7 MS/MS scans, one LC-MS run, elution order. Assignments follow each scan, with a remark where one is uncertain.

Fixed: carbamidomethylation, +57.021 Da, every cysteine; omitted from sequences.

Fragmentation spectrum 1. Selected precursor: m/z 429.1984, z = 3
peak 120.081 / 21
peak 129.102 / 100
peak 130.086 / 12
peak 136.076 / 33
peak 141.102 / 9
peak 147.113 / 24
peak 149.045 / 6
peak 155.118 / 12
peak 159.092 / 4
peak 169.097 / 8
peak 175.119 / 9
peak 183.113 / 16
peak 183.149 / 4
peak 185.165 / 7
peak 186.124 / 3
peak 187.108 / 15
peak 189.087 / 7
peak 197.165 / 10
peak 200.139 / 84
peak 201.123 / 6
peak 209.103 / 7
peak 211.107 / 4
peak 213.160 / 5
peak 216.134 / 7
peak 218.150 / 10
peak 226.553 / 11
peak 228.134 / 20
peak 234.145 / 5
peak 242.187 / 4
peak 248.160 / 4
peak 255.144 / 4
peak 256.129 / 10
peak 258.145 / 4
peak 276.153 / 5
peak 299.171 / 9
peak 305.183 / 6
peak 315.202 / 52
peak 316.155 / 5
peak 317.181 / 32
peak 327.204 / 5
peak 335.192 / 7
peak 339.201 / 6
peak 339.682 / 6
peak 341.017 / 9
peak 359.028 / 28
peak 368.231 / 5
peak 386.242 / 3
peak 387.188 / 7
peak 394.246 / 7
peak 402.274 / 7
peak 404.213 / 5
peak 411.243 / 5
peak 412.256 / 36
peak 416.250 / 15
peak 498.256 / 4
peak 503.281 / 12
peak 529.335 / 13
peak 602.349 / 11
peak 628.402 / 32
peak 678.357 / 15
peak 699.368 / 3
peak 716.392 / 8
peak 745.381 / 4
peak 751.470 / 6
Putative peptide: TAHWYEYSTK (prob. 55%)
Neutral mass: 1284.573 Da
Matched peaks: 147.113: y1 | 248.160: y2 | 335.192: y3 | 498.256: y4 | 129.102: y1-H2O | 130.086: y1-NH3 | 317.181: y3-H2O | 159.092: y3-H2O++ | 136.076: immonium Y

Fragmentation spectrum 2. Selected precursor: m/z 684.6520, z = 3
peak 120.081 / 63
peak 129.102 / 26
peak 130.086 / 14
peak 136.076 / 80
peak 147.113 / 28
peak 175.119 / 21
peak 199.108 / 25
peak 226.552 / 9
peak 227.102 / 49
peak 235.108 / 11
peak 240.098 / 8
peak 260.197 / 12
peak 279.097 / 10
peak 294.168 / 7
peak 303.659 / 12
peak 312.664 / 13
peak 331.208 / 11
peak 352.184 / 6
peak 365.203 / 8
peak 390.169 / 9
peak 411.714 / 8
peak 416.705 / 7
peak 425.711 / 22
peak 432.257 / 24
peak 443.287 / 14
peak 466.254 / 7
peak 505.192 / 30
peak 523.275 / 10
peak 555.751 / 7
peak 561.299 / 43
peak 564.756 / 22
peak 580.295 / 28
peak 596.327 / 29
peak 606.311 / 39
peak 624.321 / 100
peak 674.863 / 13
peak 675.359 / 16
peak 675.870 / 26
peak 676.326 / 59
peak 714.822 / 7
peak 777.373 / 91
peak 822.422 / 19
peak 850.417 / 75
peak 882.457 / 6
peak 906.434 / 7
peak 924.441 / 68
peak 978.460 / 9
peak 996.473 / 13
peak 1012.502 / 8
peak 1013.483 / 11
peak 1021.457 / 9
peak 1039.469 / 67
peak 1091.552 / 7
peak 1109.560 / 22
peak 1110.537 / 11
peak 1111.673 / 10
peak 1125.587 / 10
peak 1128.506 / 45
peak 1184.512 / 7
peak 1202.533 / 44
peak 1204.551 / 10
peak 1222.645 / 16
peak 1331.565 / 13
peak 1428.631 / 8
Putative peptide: RHATGTPEYDFTDETGVR (prob. 99%)
Formula: C87H130N26O32
Neutral mass: 2050.934 Da
Peptide ends: one end was not made by the enzyme
Matched peaks: 175.119: y1 | 331.208: y3 | 432.257: y4 | 561.299: y5 | 676.326: y6 | 777.373: y7 | 924.441: y8 | 1039.469: y9 | 1202.533: y10 | 1331.565: y11 | 1428.631: y12 | 714.822: y12++ | 294.168: b2 | 365.203: b3 | 466.254: b4 | 523.275: b5 | 624.321: b6 | 312.664: b6++ | 850.417: b8 | 425.711: b8++ | 1013.483: b9 | 1128.506: b10 | 564.756: b10++ | 906.434: y8-H2O | 1021.457: y9-H2O | 1184.512: y10-H2O | 606.311: b6-H2O | 303.659: b6-H2O++ | 352.184: b7-H2O++ | 416.705: b8-H2O++ | 555.751: b10-H2O++ | 596.327: a6 | 822.422: a8 | 199.108: int. TP | 227.102: int. PE | 279.097: int. YD | 390.169: int. PEY | 505.192: int. PEYD | 120.081: immonium F | 136.076: immonium Y

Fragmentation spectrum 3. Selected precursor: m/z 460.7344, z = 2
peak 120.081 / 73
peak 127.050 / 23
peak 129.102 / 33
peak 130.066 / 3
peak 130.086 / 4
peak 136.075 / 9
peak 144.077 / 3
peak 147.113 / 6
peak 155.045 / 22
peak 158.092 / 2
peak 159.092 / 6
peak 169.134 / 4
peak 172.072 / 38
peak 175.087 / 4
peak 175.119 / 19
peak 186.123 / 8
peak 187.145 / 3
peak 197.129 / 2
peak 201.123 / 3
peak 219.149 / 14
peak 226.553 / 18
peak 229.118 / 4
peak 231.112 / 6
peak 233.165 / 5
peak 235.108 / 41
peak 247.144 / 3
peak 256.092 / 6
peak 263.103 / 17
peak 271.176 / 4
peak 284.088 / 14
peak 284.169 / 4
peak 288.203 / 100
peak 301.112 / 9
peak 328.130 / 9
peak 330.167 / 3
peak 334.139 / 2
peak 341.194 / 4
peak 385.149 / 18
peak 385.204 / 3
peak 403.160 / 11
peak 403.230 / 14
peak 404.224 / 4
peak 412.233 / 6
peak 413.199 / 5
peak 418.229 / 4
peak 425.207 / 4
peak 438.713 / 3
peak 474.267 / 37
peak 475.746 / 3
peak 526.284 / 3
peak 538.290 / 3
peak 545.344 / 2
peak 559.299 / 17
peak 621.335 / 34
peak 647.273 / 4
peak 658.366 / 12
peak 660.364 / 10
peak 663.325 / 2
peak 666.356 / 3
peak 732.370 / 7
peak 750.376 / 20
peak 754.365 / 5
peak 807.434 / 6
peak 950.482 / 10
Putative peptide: DFVFAGHK (prob. 95%)
Formula: C44H61N11O11
Neutral mass: 919.454 Da
Peptide ends: one end was not made by the enzyme
Matched peaks: 147.113: y1 | 284.169: y2 | 341.194: y3 | 412.233: y4 | 559.299: y5 | 658.366: y6 | 263.103: b2 | 129.102: y1-H2O | 130.086: y1-NH3 | 235.108: a2 | 120.081: immonium F

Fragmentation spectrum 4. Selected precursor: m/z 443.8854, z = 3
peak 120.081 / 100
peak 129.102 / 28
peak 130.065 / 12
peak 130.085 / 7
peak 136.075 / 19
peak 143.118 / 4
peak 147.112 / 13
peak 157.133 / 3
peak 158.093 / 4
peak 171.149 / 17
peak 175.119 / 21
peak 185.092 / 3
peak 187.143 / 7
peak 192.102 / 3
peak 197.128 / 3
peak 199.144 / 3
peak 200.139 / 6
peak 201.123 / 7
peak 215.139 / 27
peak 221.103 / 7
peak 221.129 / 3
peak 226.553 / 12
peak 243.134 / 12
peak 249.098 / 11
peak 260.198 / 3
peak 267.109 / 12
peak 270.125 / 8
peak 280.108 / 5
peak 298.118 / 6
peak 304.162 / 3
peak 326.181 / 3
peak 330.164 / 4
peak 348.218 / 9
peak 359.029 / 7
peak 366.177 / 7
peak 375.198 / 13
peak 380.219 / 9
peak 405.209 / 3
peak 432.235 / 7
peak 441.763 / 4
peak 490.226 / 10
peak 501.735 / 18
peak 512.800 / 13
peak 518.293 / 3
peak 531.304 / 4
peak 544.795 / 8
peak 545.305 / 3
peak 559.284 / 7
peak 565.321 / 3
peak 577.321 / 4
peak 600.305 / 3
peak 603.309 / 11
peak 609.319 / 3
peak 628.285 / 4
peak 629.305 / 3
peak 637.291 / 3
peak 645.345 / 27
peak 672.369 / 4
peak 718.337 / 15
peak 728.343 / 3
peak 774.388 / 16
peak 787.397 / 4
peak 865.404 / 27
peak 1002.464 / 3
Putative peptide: VVEHFDLDAER (prob. 99%)
Formula: C58H88N16O20
Neutral mass: 1328.634 Da
Peptide ends: one end was not made by the enzyme
Matched peaks: 175.119: y1 | 304.162: y2 | 375.198: y3 | 490.226: y4 | 603.309: y5 | 718.337: y6 | 865.404: y7 | 1002.464: y8 | 501.735: y8++ | 199.144: b2 | 158.093: y1-NH3 | 171.149: a2 | 366.177: int. VEH | 120.081: immonium F

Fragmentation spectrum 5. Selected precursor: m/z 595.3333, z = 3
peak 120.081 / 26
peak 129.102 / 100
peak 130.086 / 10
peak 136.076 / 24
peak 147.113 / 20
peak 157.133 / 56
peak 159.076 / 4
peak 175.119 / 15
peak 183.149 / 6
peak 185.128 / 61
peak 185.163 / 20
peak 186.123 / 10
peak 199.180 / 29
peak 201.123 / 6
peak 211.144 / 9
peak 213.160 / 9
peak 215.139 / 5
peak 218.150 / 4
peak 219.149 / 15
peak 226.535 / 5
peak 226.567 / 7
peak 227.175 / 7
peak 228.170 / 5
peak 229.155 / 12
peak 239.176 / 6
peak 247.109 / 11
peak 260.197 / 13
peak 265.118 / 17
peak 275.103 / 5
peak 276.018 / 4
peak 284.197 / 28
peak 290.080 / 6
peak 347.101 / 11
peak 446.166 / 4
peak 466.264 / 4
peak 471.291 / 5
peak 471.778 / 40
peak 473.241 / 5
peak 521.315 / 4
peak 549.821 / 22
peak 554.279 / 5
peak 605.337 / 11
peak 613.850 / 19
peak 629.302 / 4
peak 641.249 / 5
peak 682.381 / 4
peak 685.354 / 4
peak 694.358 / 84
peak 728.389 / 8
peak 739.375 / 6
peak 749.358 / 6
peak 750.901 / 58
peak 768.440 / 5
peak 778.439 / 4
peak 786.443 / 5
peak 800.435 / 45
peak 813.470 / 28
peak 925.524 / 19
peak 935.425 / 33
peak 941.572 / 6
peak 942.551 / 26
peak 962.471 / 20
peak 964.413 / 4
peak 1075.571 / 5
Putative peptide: AIVICQ[Deamidated]GVPGTTAAIRR (prob. 90%)
Formula: C76H134N24O23S
Neutral mass: 1782.978 Da
Matched peaks: 175.119: y1 | 942.551: y9 | 471.778: y9++ | 521.315: y10++ | 549.821: y11++ | 694.358: y13++ | 750.901: y14++ | 800.435: y15++ | 185.128: b2 | 284.197: b3 | 925.524: y9-NH3 | 605.337: y12-H2O++ | 685.354: y13-H2O++ | 157.133: a2 | 159.076: int. GT | 185.163: int. IV-CO | 213.160: int. IV | 290.080: int. CQ[Deamidated] | 347.101: int. CQ[Deamidated]G

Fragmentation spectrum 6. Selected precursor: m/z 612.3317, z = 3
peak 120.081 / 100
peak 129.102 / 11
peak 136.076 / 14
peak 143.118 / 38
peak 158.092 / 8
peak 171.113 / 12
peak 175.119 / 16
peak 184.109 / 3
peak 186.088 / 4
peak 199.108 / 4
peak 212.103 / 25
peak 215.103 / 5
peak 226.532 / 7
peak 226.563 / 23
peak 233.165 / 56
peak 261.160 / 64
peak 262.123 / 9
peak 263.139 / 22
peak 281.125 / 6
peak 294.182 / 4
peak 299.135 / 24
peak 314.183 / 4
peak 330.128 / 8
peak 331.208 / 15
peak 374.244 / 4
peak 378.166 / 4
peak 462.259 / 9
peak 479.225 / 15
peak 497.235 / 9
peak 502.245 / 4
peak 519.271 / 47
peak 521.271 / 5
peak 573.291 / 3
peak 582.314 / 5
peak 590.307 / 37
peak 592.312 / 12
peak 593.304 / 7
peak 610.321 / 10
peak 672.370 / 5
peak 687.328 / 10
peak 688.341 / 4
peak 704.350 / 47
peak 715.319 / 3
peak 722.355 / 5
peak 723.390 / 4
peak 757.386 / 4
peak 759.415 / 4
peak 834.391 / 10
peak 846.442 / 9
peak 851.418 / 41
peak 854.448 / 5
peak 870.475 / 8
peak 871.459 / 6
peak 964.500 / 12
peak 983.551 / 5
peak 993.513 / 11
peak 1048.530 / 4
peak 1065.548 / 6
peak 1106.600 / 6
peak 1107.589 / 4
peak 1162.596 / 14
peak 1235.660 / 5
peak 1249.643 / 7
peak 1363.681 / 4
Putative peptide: IFIPNSPTLFNAGMGVR via the M+1 peak (prob. 90%)
Formula: C84H132N22O22S
Neutral mass: 1833.973 Da (M+1 peak)
Matched peaks: 175.119: y1 | 331.208: y3 | 519.271: y5 | 590.307: y6 | 704.350: y7 | 851.418: y8 | 964.500: y9 | 1065.548: y10 | 1162.596: y11 | 1249.643: y12 | 1363.681: y13 | 261.160: b2 | 374.244: b3 | 672.370: b6 | 870.475: b8 | 983.551: b9 | 158.092: y1-NH3 | 314.183: y3-NH3 | 502.245: y5-NH3 | 687.328: y7-NH3 | 834.391: y8-NH3 | 1048.530: y10-NH3 | 722.355: y14-NH3++ | 233.165: a2 | 171.113: int. PT-CO | 184.109: int. PN-CO | 186.088: int. NA | 199.108: int. PT | 212.103: int. PN | 281.125: int. PNS-H2O | 299.135: int. PNS | 497.235: int. PNSPT | 610.321: int. PNSPTL | 120.081: immonium F

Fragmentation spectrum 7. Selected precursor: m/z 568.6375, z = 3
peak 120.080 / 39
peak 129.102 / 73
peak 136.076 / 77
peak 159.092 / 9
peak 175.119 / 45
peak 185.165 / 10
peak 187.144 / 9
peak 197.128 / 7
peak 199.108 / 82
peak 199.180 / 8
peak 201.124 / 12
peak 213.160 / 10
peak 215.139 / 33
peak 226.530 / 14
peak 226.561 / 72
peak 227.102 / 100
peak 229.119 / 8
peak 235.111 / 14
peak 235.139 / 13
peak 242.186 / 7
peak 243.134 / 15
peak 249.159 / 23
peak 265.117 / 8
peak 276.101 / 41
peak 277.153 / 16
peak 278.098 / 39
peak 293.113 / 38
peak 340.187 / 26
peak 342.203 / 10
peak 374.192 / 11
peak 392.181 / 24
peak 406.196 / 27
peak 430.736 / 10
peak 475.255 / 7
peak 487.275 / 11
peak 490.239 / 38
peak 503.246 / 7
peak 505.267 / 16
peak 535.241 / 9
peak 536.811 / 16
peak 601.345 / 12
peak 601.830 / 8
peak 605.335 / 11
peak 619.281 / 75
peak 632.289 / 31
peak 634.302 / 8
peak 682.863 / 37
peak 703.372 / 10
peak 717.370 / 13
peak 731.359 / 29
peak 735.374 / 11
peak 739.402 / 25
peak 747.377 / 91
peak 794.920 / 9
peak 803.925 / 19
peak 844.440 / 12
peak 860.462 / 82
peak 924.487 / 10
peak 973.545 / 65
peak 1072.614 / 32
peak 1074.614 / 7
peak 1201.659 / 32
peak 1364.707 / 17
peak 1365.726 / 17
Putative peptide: PEIYEVLLKEWER (prob. 99%)
Formula: C80H122N18O23
Neutral mass: 1702.891 Da
Peptide ends: one end was not made by the enzyme
Matched peaks: 175.119: y1 | 490.239: y3 | 619.281: y4 | 747.377: y5 | 374.192: y5++ | 860.462: y6 | 430.736: y6++ | 973.545: y7 | 487.275: y7++ | 1072.614: y8 | 536.811: y8++ | 1201.659: y9 | 1364.707: y10 | 682.863: y10++ | 739.402: y11++ | 803.925: y12++ | 227.102: b2 | 340.187: b3 | 503.246: b4 | 632.289: b5 | 731.359: b6 | 844.440: b7 | 794.920: y12-H2O++ | 199.108: a2 | 475.255: a4 | 185.165: int. VL-CO | 201.124: int. EV-CO | 213.160: int. VL | 215.139: int. EI-CO | 229.119: int. EV | 242.186: int. LK | 243.134: int. EI | 249.159: int. IY-CO | 265.117: int. YE-CO | 277.153: int. IY | 293.113: int. YE | 342.203: int. EVL | 392.181: int. YEV | 406.196: int. EIY | 505.267: int. IYEV | 535.241: int. EIYE | 136.076: immonium Y | 159.092: immonium W

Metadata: Origin (species): Fervidobacterium pennivorans DSM 9078. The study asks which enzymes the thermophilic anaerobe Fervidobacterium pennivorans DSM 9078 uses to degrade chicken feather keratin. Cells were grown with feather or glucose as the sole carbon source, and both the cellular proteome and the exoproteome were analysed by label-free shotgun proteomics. Experimental condition: strain: DSM 9078; genome: CP003260. Cleavage enzyme: trypsin. Mass spectrometer used: Orbitrap Exploris 480.